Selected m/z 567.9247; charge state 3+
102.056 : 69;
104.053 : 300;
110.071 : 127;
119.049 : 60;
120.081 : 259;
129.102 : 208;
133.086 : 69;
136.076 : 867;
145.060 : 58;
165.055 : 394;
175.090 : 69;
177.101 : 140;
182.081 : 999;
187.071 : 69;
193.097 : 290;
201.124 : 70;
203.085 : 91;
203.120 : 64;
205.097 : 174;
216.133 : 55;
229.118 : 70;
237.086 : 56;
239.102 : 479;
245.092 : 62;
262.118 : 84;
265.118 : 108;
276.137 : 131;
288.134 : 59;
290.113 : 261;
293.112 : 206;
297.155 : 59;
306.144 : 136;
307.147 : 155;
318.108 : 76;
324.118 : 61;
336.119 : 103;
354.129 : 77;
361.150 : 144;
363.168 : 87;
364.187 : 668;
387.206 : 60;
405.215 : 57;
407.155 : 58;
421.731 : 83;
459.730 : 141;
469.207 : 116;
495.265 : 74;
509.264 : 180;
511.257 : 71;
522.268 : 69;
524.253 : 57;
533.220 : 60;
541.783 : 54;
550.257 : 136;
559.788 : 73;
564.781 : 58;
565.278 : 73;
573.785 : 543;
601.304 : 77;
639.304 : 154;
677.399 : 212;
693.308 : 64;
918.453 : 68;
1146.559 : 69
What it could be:
- M[+15.9949]KSKPGAAMVEMADGY [0.98]
Modifications: oxidation on M1 | Chemical formula: C71H116N18O24S3 | Error: -2.9 ppm | Intensity explained: 49% | Protein match: Heterogeneous nuclear ribonucleoprotein L (HNRNPL, P14866) | Position in protein: 415-430 | Order not shown by the fragments: M1-K2, K4-M9
Peak identities:
102.056 : 69 imm E;
104.053 : 300 imm M;
110.071 : 127 unassigned;
119.049 : 60 unassigned;
120.081 : 259 unassigned;
129.102 : 208 unassigned;
133.086 : 69 unassigned;
136.076 : 867 imm Y;
145.060 : 58 unassigned;
165.055 : 394 unassigned;
175.090 : 69 int. AM-28;
177.101 : 140 unassigned;
182.081 : 999 y1;
187.071 : 69 int. AD;
193.097 : 290 unassigned;
201.124 : 70 int. VE-28;
203.085 : 91 int. AM;
203.120 : 64 unassigned;
205.097 : 174 unassigned;
216.133 : 55 int. KS;
229.118 : 70 int. VE;
237.086 : 56 unassigned;
239.102 : 479 y2;
245.092 : 62 unassigned;
262.118 : 84 unassigned;
265.118 : 108 unassigned;
276.137 : 131 b2;
288.134 : 59 unassigned;
290.113 : 261 unassigned;
293.112 : 206 unassigned;
297.155 : 59 int. PGAA;
306.144 : 136 unassigned;
307.147 : 155 unassigned;
318.108 : 76 unassigned;
324.118 : 61 unassigned;
336.119 : 103 y3-18;
354.129 : 77 y3;
361.150 : 144 unassigned;
363.168 : 87 b3;
364.187 : 668 unassigned;
387.206 : 60 unassigned;
405.215 : 57 unassigned;
407.155 : 58 y4-18;
421.731 : 83 unassigned;
459.730 : 141 b9^2;
469.207 : 116 unassigned;
495.265 : 74 unassigned;
509.264 : 180 b10^2;
511.257 : 71 unassigned;
522.268 : 69 unassigned;
524.253 : 57 unassigned;
533.220 : 60 unassigned;
541.783 : 54 unassigned;
550.257 : 136 unassigned;
559.788 : 73 unassigned;
564.781 : 58 b11-18^2;
565.278 : 73 b11-17^2;
573.785 : 543 b11^2;
601.304 : 77 unassigned;
639.304 : 154 b12^2;
677.399 : 212 unassigned;
693.308 : 64 unassigned;
918.453 : 68 b9;
1146.559 : 69 b11

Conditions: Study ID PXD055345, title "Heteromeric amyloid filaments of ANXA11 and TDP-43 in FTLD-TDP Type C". The sample originates from Homo sapiens. Experimental condition: material: prefrontal cortex, sarkosyl-insoluble filament extract; clinical group: FTLD-TDP type C; extract: sarkosyl-insoluble, chymotrypsin digest; fraction: 2. The enzyme used for digestion was chymotrypsin. The instrument was Q Exactive Plus, and the fragmentation method was HCD.